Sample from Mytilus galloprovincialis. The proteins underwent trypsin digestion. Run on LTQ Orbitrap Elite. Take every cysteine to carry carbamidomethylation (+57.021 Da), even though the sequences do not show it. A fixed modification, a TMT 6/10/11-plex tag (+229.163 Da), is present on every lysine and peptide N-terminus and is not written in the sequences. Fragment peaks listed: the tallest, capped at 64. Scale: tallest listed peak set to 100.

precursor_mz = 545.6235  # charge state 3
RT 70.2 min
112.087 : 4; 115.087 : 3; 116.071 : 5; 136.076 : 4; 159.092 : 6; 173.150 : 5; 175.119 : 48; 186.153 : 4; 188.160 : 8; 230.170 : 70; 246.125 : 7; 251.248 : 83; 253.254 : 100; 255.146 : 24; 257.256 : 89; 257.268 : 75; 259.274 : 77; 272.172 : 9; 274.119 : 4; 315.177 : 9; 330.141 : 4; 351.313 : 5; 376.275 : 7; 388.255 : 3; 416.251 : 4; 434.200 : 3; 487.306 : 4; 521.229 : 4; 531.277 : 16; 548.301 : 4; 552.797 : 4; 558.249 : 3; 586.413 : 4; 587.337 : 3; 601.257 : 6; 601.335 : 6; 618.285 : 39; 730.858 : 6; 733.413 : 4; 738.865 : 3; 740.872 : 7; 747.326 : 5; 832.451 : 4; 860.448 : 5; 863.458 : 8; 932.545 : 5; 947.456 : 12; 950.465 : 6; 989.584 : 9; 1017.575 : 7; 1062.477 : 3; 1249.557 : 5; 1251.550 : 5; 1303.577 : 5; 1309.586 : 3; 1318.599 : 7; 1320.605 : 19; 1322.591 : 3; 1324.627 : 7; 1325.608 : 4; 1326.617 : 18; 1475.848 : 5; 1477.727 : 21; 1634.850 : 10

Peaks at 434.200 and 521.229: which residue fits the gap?
The difference is 87.029, which corresponds to serine (S), residue mass 87.032.

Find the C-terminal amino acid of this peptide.
Residue: arginine (R).

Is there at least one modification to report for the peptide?
The answer is no.

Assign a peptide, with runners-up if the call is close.
WDKEPSSGDR
Match probability: 99%
Next best: n/a

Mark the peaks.
imm R-17 = 112.087, imm W = 159.092, y1 = 175.119, whole tag = 230.170, y3-17 = 330.141, a1 = 388.255, b1 = 416.251, y4 = 434.200, y5 = 521.229, b2 = 531.277, y8^2 = 552.797, y6-17 = 601.257, b6^2 = 601.335, y6 = 618.285, y7 = 747.326, a4 = 989.584, b4 = 1017.575, precursor = 1634.850

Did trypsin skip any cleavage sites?
After K3; 1 in total.

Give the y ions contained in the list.
y1, y4, y5, y6, y7 and y8.